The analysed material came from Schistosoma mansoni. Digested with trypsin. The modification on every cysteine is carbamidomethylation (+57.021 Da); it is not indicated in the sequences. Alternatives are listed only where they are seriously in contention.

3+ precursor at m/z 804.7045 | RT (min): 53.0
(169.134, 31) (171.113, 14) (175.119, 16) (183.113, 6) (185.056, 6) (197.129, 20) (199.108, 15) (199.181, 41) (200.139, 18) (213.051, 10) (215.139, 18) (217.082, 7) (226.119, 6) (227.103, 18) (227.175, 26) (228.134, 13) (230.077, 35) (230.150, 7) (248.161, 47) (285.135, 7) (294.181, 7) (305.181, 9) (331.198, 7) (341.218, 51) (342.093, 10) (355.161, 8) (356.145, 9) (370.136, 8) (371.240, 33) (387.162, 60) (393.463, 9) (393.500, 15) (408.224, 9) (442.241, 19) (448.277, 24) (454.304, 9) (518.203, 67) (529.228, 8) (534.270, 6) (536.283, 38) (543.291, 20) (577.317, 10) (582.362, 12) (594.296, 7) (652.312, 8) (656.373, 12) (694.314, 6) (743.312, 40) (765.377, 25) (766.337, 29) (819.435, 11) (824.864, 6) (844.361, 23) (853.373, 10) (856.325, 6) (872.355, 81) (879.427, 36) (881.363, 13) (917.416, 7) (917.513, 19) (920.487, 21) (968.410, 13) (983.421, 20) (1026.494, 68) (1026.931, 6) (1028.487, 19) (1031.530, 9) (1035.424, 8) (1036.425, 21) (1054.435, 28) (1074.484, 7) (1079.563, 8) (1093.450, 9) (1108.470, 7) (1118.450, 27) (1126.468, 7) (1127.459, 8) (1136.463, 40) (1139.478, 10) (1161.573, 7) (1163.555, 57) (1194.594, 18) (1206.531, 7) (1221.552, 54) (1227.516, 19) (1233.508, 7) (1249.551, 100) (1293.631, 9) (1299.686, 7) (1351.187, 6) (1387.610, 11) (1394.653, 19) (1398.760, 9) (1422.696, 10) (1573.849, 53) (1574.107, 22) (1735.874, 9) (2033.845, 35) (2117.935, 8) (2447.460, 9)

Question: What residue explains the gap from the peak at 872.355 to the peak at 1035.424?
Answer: Between the peaks lies a gap of 163.069, matching tyrosine (Y), for which the residue mass is 163.063.

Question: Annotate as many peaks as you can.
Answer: 248.161 = y2, 448.277 = y4, 577.317 = y5, 765.377 = y7, 879.427 = y8, 1026.494 = y9, 1163.555 = y10, 387.162 = b3, 518.203 = b4, 743.312 = b6, 872.355 = b7, 1035.424 = b8, 1136.463 = b9, 1249.551 = b10, 230.150 = y2-H2O, 370.136 = b3-NH3, 1118.450 = b9-H2O, 844.361 = b14-NH3(2+), 2033.845 = b17-H2O, 1108.470 = a9, 1221.552 = a10, 355.161 = PQE internal

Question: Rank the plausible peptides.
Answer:
#1 RDDMPQEYTLHFNGMESLTK | 99%
Likely interfering peptide: IINLQNDCTLTASSDNDGANFK, charge 3, m/z 804.38; its peaks: 227.175 = b2, 294.181 = y2, 341.218 = b3, 408.224 = y3, 454.304 = b4, 536.283 = y5, 582.362 = b5, 2117.935 = b20